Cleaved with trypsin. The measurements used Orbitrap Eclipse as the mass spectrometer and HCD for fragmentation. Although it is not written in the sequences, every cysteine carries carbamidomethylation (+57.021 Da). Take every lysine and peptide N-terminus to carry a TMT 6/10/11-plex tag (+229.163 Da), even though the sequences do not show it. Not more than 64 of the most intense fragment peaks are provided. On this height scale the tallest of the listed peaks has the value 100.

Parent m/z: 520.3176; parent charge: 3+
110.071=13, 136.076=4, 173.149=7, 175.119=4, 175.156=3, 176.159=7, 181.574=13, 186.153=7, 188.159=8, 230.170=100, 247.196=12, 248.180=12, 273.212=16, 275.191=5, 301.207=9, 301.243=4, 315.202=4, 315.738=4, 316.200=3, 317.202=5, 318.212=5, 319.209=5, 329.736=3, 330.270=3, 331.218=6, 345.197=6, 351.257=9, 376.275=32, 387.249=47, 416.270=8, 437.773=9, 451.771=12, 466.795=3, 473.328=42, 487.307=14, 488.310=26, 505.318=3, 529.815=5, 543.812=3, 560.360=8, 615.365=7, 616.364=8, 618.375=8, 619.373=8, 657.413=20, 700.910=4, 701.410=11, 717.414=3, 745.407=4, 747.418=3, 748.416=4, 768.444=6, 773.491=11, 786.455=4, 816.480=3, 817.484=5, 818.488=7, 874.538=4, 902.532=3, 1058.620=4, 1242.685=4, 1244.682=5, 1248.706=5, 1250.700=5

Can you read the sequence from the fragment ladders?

With m/z 520.3176 and charge 3+, the precursor has a neutral mass of 1557.931 Da.

y series, read from the C-terminus, starting from water plus a proton (19.018):
y1 376.275: +357.257 = K(+229.16)
y2 473.328: +97.053 = P
y3 560.360: +87.032 = S
y4 657.413: +97.053 = P
y5 786.455: +129.042 = E
What remains between the final y ion and the whole peptide (MH+)? 772.48 = a gap that may be K(+229.16) + W, after taking off the terminal +229.16 (this step gives no order)

Series: b; read from: N-terminus; start: a proton (1.007):
b1 301.207: +300.200 = A with the terminal +229.16
b3 773.491: +472.284 = a gap that may be D + K(+229.16) (this step gives no order)
b4 902.532: +129.041 = E

Result: A<472.284>EPSPK, incomplete where a mass is shown.

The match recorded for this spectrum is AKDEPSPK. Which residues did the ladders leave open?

The gap of 472.284 is K[+229.1629]D, calculated 472.285.
Whole peptide: calculated 1557.933 Da, measured 1557.931.

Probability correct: 99%
Fragment annotation: {"230.17": "whole tag", "387.25": "b3(2+)", "473.33": "y2", "376.28": "y1", "657.41": "y4", "273.21": "a1", "451.77": "b4(2+)", "773.49": "b3", "301.21": "b1", "560.36": "y3", "768.44": "y5-18", "786.46": "y5", "874.54": "a4", "902.53": "b4", "543.81": "b6(2+)", "329.74": "b2(2+)"}